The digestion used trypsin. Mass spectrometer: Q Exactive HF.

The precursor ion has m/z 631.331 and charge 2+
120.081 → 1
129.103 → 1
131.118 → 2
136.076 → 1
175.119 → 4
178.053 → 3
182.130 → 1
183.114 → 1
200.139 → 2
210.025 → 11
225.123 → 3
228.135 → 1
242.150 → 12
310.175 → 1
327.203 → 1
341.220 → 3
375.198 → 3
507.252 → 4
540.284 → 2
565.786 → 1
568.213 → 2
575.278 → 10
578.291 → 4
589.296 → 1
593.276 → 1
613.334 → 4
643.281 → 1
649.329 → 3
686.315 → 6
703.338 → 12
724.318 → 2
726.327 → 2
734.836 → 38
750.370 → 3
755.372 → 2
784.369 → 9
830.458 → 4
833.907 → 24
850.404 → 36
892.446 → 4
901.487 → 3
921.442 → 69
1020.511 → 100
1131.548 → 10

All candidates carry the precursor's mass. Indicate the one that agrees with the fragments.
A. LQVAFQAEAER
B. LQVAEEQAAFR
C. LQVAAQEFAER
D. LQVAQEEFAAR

Choice A, LQVAFQAEAER. Matched ions (b and y): 9 for A, 6 for B, 7 for C and 6 for D.

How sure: confident
Peak annotations: immonium F = 120.081 | y(1) = 175.119 | internal-QV-CO = 200.139 | b(2)-NH3 = 225.123 | internal-QV = 228.135 | b(2) = 242.150 | b(3) = 341.220 | y(3) = 375.198 | y(10)-H2O 2+ = 565.786 | y(5) = 575.278 | y(6)-NH3 = 686.315 | y(6) = 703.338 | y(7) = 850.404 | y(8) = 921.442 | y(9) = 1020.511 | y(10)-NH3 = 1131.548